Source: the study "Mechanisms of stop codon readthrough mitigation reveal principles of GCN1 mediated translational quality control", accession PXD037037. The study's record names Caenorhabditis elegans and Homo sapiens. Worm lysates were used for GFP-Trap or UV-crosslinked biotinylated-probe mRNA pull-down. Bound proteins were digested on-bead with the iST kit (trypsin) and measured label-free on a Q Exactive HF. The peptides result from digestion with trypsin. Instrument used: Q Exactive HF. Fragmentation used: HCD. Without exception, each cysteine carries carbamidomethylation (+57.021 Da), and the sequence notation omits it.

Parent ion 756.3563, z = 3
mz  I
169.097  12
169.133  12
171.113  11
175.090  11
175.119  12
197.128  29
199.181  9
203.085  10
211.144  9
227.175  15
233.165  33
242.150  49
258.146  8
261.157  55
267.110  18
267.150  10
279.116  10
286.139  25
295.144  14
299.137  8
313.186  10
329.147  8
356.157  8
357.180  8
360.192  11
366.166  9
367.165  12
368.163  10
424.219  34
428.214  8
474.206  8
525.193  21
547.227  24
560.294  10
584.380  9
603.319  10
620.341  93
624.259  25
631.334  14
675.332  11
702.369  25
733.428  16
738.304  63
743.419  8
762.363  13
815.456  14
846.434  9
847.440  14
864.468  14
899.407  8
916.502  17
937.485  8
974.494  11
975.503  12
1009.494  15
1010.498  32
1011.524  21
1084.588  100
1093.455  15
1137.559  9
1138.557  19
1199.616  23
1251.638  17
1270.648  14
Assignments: 261.157 y2; 267.110 b2; 299.137 int. NPS; 356.157 int. PSNG; 360.192 int. PVY; 368.163 a3; 424.219 y3; 525.193 b4; 547.227 b10 2+; 603.319 y5-NH3; 620.341 y5; 624.259 b5; 733.428 y6; 738.304 b6; 847.440 y7-NH3; 864.468 y7; 1011.524 y8; 1093.455 b10
Assignment: HEEEVNPSNGYFMIPVYNK (99%)
Matched intensity: 38%
Backbone bonds with an ion: 11 of 18
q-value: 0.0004
Taxon: Caenorhabditis elegans
Probably mixed in: AAVADPATLAAWAQR (2+), giving 175.119 y1; 242.150 b3; 313.186 b4; 428.214 b5; 560.294 y4; 631.334 y5; 702.369 y6; 815.456 y7; 916.502 y8; 1084.588 y10; 1199.616 y11; 1270.648 y12